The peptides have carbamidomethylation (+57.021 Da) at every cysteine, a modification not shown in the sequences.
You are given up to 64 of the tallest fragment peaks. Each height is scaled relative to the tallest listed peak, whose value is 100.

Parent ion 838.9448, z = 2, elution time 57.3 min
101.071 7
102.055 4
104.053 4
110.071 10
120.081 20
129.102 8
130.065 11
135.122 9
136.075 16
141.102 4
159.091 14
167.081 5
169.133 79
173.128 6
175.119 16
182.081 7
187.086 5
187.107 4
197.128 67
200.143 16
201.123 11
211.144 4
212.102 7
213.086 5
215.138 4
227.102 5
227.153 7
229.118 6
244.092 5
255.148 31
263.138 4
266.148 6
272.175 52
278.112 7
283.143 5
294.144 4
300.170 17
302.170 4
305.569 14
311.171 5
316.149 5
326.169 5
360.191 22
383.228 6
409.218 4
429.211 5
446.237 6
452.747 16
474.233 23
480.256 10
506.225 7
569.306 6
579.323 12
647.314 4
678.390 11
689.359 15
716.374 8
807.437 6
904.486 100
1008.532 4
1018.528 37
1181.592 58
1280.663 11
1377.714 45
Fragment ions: Imm-E 102.06; Imm-Y 136.08; Imm-W 159.09; internal PV-CO 169.13; y1 175.12; internal PV 197.13; internal EV-CO 201.12; internal LP 211.14; internal NP 212.10; internal PE 227.10; internal EV 229.12; internal VY 263.14; a2 272.18; internal YN 278.11; b2 300.17; internal PEV 326.17; internal PVY 360.19; y3 409.22; y8²⁺ 452.75; internal PVYN 474.23; y4 480.26; y5 579.32; y6 678.39; y12²⁺ 689.36; y7 807.44; y8 904.49; y9 1018.53; y10 1181.59; y11 1280.66; y12 1377.71
Proposed peptide: WLPVYNPEVVAAYR (99%)
Modified residues: none; Precursor mass error: +1.7 ppm; Bond coverage: 11 of 13; Precursor neutral mass: 1675.875 Da; Residues the ladder does not order: W1-L2, A12-Y13

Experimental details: Species of origin: Mus musculus. Experimental condition: treatment: pulsed SILAC heavy lysine diet. The proteins underwent trypsin digestion. Acquired with HCD fragmentation.